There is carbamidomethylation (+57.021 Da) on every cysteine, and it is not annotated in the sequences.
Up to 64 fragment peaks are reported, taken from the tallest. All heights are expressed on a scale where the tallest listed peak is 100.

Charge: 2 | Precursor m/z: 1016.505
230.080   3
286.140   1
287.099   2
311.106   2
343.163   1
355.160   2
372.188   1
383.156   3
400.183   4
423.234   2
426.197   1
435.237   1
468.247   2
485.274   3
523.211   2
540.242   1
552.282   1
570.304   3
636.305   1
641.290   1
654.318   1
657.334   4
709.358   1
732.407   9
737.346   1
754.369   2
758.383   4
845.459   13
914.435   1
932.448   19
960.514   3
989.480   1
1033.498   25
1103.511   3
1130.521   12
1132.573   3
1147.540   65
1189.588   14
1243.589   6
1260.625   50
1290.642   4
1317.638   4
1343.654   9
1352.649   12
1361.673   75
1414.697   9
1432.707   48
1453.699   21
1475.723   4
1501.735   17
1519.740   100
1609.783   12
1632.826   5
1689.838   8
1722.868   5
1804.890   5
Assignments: 423.234 y3 +TFR; 570.304 y4 +F; 657.334 y5 +S; 758.383 y6 +T; 932.448 y8 +SS; 1033.498 y9 +T; 1147.540 y10 +N; 1260.625 y11 +L; 1361.673 y12 +T; 1432.707 y13 +A; 1519.740 y14 +S; 1632.826 y15 +L; 1689.838 y16 +G; 1804.890 y17 +D; 343.163 b3 +LND; 400.183 b4 +G; 1609.783 b16; 914.435 y8-H2O; 1130.521 y10-NH3; 1243.589 y11-NH3; 1343.654 y12-H2O; 1414.697 y13-H2O; 1501.735 y14-H2O; 383.156 b4-NH3; 754.369 b8-H2O; 372.188 a4; 286.140 internal DGL; 287.099 internal NDG
Ranking: {"LNDGLSATLNTSSTSFTFR": 0.99}
Modifications: none
Elemental formula: C87H138N24O32
Matched intensity: 81%
Bond coverage: 14 of 18
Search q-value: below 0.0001
Observed mass: 2030.995 Da

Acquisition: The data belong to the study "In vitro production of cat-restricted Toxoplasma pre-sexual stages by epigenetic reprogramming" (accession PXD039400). Organisms in this study: Homo sapiens and Toxoplasma gondii RH. Experimental condition: strain: RH AP2XII-1 mAID / AP2XI-2 mAID; material: infected human foreskin fibroblast cells; genotype: AP2XII-1 and AP2XI-2 conditional double knockdown (auxin-inducible degron); treatment: indole-3-acetic acid (AP2 depletion); time: 48 h; medium: DMEM with 10% fetal bovine serum. The sample was digested using trypsin. Acquired on Q Exactive HF.